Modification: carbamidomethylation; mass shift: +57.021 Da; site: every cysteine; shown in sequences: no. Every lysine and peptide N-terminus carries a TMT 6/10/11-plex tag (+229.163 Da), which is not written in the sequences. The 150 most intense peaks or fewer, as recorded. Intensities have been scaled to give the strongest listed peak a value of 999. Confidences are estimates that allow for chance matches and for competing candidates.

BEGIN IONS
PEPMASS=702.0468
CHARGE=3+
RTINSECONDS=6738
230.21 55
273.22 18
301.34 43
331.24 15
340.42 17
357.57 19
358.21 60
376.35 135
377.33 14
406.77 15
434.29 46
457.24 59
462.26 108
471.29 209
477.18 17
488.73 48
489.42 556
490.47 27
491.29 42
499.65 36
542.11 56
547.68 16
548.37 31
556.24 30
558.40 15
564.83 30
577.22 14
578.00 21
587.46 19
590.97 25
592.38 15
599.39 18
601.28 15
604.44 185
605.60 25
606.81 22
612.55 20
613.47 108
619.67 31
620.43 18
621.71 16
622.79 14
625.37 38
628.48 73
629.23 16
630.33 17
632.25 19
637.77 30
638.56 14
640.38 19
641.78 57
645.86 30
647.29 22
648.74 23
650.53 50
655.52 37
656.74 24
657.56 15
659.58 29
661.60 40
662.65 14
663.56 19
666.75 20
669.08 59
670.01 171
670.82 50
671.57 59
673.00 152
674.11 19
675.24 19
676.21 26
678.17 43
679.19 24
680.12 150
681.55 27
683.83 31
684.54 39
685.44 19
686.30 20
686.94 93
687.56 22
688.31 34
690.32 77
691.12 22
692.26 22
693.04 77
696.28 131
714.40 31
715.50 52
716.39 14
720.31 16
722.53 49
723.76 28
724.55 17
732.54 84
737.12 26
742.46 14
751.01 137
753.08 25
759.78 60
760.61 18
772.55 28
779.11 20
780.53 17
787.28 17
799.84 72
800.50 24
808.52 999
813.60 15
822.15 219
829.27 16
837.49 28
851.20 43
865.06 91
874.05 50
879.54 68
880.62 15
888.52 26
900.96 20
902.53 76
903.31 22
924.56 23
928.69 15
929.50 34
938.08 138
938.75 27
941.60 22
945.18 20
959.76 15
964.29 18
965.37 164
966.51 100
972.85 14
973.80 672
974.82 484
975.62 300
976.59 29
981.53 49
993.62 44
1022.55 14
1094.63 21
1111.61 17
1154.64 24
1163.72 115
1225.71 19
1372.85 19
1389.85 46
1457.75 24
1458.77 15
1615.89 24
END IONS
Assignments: no assignments
Rank 1: no peptide assigned

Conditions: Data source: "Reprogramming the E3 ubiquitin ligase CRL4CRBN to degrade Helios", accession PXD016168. organism=Homo sapiens. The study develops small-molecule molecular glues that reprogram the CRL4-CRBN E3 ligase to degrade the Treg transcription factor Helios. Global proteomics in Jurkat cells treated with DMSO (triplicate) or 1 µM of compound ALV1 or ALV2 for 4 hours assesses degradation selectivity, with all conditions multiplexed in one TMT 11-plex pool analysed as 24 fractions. Sample details: run type: fraction series; strain: Jurkat; material: cells; health: T-cell acute lymphoblastic leukemia cell line; time: 4 hours; tmt channels: vehicle (DMSO) x3, ALV1 1 µM, ALV2 1 µM; fraction: 17. Enzymatic digestion was performed using trypsin. MS2 spectra: CID, acquired on Orbitrap Fusion Lumos. The fragment scans are low resolution (about ±0.5 m/z).